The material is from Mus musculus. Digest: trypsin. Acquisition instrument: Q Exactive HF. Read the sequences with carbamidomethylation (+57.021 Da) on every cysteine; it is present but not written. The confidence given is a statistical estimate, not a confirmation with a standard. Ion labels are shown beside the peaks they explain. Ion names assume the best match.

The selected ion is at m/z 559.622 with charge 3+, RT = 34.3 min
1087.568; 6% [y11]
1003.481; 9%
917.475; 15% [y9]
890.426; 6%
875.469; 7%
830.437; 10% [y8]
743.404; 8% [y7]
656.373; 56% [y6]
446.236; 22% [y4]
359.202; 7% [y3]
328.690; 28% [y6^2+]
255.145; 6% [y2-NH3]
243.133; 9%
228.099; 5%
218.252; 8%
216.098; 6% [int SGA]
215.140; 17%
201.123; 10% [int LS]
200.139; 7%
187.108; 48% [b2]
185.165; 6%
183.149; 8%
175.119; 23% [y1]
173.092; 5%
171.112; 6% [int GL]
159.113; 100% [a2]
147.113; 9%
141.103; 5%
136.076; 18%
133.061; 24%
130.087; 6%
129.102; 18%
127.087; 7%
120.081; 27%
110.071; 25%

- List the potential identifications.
  SVSGASTGLSSSPLSSPR
Assignment confidence: firm, 99%
Competing matches: -

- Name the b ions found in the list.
  b2.

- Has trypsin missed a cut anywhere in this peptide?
  Missed cleavages: none.